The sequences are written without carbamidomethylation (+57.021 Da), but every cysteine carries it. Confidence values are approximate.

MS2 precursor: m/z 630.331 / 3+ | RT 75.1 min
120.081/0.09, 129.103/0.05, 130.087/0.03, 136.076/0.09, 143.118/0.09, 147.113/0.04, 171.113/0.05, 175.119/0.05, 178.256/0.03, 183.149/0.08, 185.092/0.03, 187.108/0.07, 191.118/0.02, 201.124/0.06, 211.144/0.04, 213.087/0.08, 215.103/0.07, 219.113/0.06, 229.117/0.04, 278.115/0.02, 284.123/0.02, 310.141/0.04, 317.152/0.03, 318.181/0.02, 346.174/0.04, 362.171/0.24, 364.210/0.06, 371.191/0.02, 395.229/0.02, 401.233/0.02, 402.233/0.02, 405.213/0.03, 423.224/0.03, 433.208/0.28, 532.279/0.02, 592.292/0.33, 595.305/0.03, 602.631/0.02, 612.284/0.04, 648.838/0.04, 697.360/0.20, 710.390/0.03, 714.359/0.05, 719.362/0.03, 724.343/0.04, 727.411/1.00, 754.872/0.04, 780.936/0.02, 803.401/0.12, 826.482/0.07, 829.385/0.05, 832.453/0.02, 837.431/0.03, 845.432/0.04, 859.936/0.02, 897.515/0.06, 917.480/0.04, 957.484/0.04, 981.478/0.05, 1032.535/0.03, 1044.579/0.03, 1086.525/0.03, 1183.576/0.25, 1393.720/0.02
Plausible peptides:
* GLLPDPLPEKDYNYVR, very high, 99%
Calculated mass: 1887.9731 Da
Share of listed intensity explained: 32%
Bond coverage: 11 of 15
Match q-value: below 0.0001
Source protein: Glutamate--tRNA ligase (gltX, Q2RJE3)
Position in protein: 346-361
Organism: Moorella thermoacetica
Residues whose order the peaks leave open: G1-L2, Y12-V15
Ion assignments:
592.292 y9++
1183.576 y9+
697.360 y11++
803.401 y13++
136.076 immonium Y
143.118 a2+
829.385 y6+
171.113 b2+
175.119 y1+
714.359 y5+
957.484 y7+
754.872 y12++
310.141 internal PDP
648.838 y10++
423.224 internal LPDP
1086.525 y8+
1393.720 y11+
859.936 y14++
Apparently also in the isolation window: DVFAVPGPITSR (2+, m/z 629.84): b2+ 215.103, b3+ 362.171, b4+ 433.208, b5+ 532.279, y7+ 727.411, y8+ 826.482, y9+ 897.515, y10+ 1044.579

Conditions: The sample analysed here came from Moorella thermoacetica ATCC 39073. The sample: strain: ATCC 39073. The peptides result from digestion with trypsin. Recorded with HCD fragmentation (instrument: Orbitrap Fusion Lumos).